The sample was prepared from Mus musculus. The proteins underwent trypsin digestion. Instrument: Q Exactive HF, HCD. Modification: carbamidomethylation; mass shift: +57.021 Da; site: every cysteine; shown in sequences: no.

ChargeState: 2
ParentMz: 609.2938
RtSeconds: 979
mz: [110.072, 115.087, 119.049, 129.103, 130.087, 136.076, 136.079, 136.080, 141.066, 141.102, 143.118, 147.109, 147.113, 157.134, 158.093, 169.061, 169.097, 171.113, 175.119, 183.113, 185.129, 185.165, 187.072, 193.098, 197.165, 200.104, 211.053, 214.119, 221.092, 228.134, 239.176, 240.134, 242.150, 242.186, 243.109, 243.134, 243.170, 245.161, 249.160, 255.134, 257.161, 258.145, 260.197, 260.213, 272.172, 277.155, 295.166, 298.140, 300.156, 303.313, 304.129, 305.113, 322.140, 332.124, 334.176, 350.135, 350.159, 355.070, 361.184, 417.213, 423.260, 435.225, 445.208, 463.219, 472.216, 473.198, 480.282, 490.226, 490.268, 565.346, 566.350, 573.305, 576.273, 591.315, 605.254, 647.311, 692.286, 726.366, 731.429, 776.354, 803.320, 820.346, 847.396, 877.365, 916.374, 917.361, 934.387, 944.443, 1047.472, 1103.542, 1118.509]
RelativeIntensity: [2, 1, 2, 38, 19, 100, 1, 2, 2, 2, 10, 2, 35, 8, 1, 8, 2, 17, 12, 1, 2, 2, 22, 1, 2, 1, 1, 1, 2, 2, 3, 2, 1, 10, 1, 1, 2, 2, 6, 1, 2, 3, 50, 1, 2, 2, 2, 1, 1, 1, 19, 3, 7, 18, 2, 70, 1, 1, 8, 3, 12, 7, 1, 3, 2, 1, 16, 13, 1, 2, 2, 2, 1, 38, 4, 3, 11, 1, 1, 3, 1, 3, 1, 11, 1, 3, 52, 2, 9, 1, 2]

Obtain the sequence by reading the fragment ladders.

The precursor sits at m/z 609.2938 with charge 2+, so the neutral mass is 1216.573 Da.

The y series is read from the C-terminus and starts from water plus a proton (19.018):
y1 175.119: +156.101 = R
y(n) 361.184: +186.065 = tentatively W, or A + D, or E + G, order unknown
y(n) 490.226: +129.042 = E
y(n) 605.254: +115.028 = D
y(n) 692.286: +87.032 = S
y(n) 820.346: +128.060 = Q
y(n) 877.365: +57.019 = G
y(n) 934.387: +57.022 = G
y(n) 1047.472: +113.085 = L/I
y(n) 1118.509: +71.037 = A
MH+ exceeds the last y ion by 99.07, corresponding to V

Result: VALGGQSDE[186.065 Da]R, incomplete where a mass is shown. L = Leu or Ile.

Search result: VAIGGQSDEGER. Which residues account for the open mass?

186.065: GE, 186.064 by calculation
Peptide mass: 1216.568 Da (calculated).

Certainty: firm, 99%
Identified fragments:
* 143.12 = a2
* 158.09 = y1-NH3
* 171.11 = b2
* 175.12 = y1
* 228.13 = internal-IGG
* 242.15 = internal-AIG
* 243.11 = internal-GGQ
* 361.18 = y3
* 472.22 = y4-H2O
* 473.20 = y4-NH3
* 490.23 = y4
* 605.25 = y5
* 692.29 = y6
* 803.32 = y7-NH3
* 820.35 = y7
* 877.37 = y8
* 916.37 = y9-H2O
* 917.36 = y9-NH3
* 934.39 = y9
* 1047.47 = y10
* 1118.51 = y11